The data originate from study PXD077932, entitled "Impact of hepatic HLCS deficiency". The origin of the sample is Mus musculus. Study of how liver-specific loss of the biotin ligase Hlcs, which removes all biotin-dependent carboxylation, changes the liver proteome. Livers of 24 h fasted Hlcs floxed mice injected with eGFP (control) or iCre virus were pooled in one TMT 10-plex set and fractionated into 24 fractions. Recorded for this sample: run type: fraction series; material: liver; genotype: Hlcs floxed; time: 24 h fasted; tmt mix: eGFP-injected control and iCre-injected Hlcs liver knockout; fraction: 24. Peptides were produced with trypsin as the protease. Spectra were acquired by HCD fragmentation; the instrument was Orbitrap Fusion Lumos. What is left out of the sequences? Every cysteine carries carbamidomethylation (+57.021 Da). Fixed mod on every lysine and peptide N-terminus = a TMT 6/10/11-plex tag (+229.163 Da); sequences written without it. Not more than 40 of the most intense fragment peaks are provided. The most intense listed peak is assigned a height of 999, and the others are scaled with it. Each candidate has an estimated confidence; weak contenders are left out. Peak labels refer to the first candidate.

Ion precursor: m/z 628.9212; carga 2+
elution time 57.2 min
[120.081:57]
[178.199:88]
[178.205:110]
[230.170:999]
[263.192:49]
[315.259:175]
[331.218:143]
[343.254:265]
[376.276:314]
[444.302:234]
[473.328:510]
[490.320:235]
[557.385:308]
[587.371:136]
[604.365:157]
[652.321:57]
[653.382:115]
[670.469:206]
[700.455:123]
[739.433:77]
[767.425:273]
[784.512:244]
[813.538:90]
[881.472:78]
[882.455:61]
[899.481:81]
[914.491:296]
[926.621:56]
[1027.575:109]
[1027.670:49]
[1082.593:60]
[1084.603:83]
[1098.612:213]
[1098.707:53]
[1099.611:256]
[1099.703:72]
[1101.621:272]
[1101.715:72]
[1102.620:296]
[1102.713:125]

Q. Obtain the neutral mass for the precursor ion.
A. The expression (m/z − 1.00728) × 2 evaluates to 1255.828 Da.

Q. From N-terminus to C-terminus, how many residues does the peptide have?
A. Residues: 7.

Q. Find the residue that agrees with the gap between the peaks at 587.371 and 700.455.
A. A difference of 113.084 is observed; it matches leucine or isoleucine (L/I), residue mass 113.084.

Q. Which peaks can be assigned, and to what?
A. 376.276 = y1, 473.328 = y2, 587.371 = y3, 700.455 = y4, 813.538 = y5, 926.621 = y6, 331.218 = b1, 444.302 = b2, 557.385 = b3, 670.469 = b4, 784.512 = b5, 230.170 = intact tag

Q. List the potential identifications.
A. TLLLNPK [good]; or LTLLNPK [speculative]

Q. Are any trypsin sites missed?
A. Zero.

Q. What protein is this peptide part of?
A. G protein-regulated inducer of neurite outgrowth 3 (Gprin3, Q8BWS5), residues 550 to 556.